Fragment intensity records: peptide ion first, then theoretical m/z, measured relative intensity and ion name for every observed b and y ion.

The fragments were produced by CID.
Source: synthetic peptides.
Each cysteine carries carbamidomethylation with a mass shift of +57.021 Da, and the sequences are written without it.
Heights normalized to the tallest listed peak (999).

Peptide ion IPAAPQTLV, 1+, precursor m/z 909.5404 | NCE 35
282.181	7	b3
332.218	4	y3
353.218	40	b4
450.271	14	b5
460.277	10	y4
557.329	999	y5
578.330	116	b6
628.366	180	y6
679.377	330	b7
699.404	10	y7
792.461	759	b8
796.456	185	y8

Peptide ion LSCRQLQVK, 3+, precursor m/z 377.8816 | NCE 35
147.113	8	y1
187.624	1	y3^2
201.123	47	b2
244.166	2	y4^2
246.181	5	y2
259.131	7	b4^2
308.195	1	y5^2
323.160	10	b5^2
361.154	3	b3
386.245	17	y6^2
443.732	15	b7^2
466.261	581	y7^2
487.324	14	y4
493.266	10	b8^2
509.777	999	y8^2
517.255	2	b4
615.382	4	y5
645.314	3	b5
758.398	1	b6
771.484	1	y6
886.456	1	b7

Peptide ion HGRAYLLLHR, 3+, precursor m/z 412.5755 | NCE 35
156.593	34	y2^2
175.119	406	y1
176.098	46	b3^2
195.088	19	b2
211.617	33	b4^2
213.135	57	y3^2
269.677	93	y4^2
293.148	136	b5^2
312.178	344	y2
326.219	55	y5^2
349.690	565	b6^2
351.189	17	b3
406.232	533	b7^2
422.226	29	b4
425.262	599	y3
443.269	12	y7^2
462.774	178	b8^2
521.319	48	y8^2
531.304	283	b9^2
538.346	464	y4
549.830	999	y9^2
585.289	82	b5
651.430	62	y5
698.373	201	b6
811.457	117	b7
814.493	21	y6
885.531	15	y7
924.541	204	b8

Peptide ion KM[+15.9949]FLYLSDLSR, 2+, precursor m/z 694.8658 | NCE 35
262.151	40	y2
276.138	85	b2
289.151	8	y5^2
350.180	5	b5^2
375.235	535	y3
423.206	43	b3
427.224	12	y7^2
450.238	7	b7^2
483.766	6	y8^2
490.262	166	y4
536.290	137	b4
557.301	10	y9^2
564.294	34	b9^2
577.294	446	y5
630.818	167	y10^2
690.378	94	y6
699.353	7	b5
812.438	123	b6
853.441	999	y7
899.470	43	b7
966.525	410	y8
1014.496	308	b8
1113.594	749	y9
1127.581	29	b9
1214.613	62	b10
1260.629	514	y10